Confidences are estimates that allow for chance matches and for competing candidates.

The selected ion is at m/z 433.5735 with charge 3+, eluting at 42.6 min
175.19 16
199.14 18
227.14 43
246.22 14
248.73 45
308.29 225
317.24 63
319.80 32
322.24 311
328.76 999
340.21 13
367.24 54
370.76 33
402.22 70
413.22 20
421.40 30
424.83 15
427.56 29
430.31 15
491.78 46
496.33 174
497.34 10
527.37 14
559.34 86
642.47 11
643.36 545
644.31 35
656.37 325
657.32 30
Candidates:
1) (tmt)-HEFPELAAR: confident
Modified residues: a TMT 6/10/11-plex tag on the N-terminus; Elemental formula: C56[13C]4H92N15[15N]O16; Mass error: +0.4 ppm; Cleavages seen: 8 of 8; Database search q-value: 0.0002; Source protein: Protein unc-13 homolog D (UNC13D, Q70J99); Residues: 958-966; Protein's organism: Homo sapiens; Neutral mass: 1297.699 Da; Residues whose order the peaks leave open: none
Marked peaks: 175.19 [y1+], 246.22 [y2+], 248.73 [b2++], 317.24 [y3+], 319.80 [y6-H2O++], 322.24 [b3++], 328.76 [y6++], 367.24 [b1+], 370.76 [b4++], 402.22 [y7++], 427.56 [precursor-H2O+++], 430.31 [y4+], 491.78 [b6++], 496.33 [b2+], 497.34 [b2+ M+1], 559.34 [y5+], 643.36 [b3+], 644.31 [b3+ M+1], 656.37 [y6+], 657.32 [y6+ M+1]

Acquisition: The sample comes from Homo sapiens. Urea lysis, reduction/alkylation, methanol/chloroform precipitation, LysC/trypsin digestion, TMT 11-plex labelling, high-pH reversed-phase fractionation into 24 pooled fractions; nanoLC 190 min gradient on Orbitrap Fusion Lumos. Conditions of this sample: run type: fraction series; strain: Jurkat; material: cells; health: T-cell acute lymphoblastic leukemia cell line; time: 4 hours; tmt channels: vehicle (DMSO) x3, ALV1 1 µM, ALV2 1 µM; fraction: 7. The enzyme used for digestion was trypsin. Spectra were recorded on Orbitrap Fusion Lumos using CID fragmentation. MS2 resolution: low (0.5 m/z tolerance).